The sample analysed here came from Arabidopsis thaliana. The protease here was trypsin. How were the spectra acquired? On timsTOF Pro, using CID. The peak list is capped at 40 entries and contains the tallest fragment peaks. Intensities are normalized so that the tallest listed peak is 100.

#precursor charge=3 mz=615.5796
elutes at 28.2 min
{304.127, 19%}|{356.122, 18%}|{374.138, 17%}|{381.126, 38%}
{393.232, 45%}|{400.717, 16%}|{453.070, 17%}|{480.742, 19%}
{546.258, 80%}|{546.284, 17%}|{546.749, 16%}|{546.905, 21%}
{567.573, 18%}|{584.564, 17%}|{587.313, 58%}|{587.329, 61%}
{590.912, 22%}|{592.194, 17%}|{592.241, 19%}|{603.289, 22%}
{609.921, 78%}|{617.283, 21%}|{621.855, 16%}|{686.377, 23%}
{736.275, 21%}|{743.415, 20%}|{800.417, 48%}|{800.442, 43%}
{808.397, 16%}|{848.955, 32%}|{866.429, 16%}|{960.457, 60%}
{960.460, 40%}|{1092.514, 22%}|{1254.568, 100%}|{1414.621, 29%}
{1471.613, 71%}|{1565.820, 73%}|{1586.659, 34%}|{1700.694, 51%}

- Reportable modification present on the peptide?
  Yes, this peptide has carbamidomethylation on C7 and carbamidomethylation on C10.

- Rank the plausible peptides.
  GSGGDGC[Carbamidomethyl]YMC[Carbamidomethyl]GGVGHFAR
Confidence in the match: almost certain

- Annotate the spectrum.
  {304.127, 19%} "?"|{356.122, 18%} "b5-H2O"|{374.138, 17%} "b5"|{381.126, 38%} "internal GC[Carbamidomethyl]Y"
{393.232, 45%} "y3"|{400.717, 16%} "y8 2+"|{453.070, 17%} "?"|{480.742, 19%} "y9 2+"
{546.258, 80%} "y10 2+"|{546.284, 17%} "?"|{546.749, 16%} "?"|{546.905, 21%} "?"
{567.573, 18%} "y16 3+"|{584.564, 17%} "?"|{587.313, 58%} "y5"|{587.329, 61%} "?"
{590.912, 22%} "?"|{592.194, 17%} "?"|{592.241, 19%} "?"|{603.289, 22%} "?"
{609.921, 78%} "precursor-NH3 3+"|{617.283, 21%} "?"|{621.855, 16%} "?"|{686.377, 23%} "y6"
{736.275, 21%} "?"|{743.415, 20%} "y7"|{800.417, 48%} "y8"|{800.442, 43%} "?"
{808.397, 16%} "?"|{848.955, 32%} "?"|{866.429, 16%} "?"|{960.457, 60%} "y9"
{960.460, 40%} "?"|{1092.514, 22%} "?"|{1254.568, 100%} "y11"|{1414.621, 29%} "y12"
{1471.613, 71%} "y13"|{1565.820, 73%} "?"|{1586.659, 34%} "y14"|{1700.694, 51%} "y16"